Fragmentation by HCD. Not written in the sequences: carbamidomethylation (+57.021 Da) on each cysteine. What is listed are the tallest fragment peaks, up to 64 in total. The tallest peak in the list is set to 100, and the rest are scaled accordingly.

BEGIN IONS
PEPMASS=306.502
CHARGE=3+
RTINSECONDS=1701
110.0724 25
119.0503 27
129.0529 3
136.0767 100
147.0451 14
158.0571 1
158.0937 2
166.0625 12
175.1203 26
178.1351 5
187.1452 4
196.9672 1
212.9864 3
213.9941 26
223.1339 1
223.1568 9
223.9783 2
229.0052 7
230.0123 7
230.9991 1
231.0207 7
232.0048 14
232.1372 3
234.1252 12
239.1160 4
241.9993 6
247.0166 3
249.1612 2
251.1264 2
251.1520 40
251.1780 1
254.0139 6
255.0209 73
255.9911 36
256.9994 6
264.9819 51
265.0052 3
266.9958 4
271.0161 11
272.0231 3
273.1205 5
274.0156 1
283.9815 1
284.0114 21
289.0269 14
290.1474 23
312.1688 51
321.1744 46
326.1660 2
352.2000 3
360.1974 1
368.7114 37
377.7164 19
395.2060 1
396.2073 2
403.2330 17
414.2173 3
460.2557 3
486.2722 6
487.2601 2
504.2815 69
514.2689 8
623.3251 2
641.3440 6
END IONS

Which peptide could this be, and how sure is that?
YLHTIDR
Match probability: 99%

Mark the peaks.
136.0767 (imm(Y)); 504.2815 (y4); 312.1688 (y5-H2O^2); 321.1744 (y5^2); 251.1520 (int. LH); 368.7114 (y6-H2O^2); 175.1203 (y1); 110.0724 (imm(H)); 290.1474 (y2); 377.7164 (y6^2); 403.2330 (y3); 223.1568 (int. LH-CO); 641.3440 (y5); 486.2722 (y4-H2O); 273.1205 (y2-NH3); 239.1160 (int. HT); 414.2173 (b3); 352.2000 (int. LHT); 487.2601 (y4-NH3); 158.0937 (y1-NH3); 623.3251 (y5-H2O); 249.1612 (a2); 396.2073 (b3-H2O)

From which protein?
Histone-lysine N-methyltransferase, H3 lysine-79 specific (DOT1L, Q8TEK3), residues 313 to 319.

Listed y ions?
y1, y2, y3, y4, y5 and y6.

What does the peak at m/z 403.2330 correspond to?
The m/z 403.2330 peak is y3, meaning the last 3 residues (IDR), charge 1+.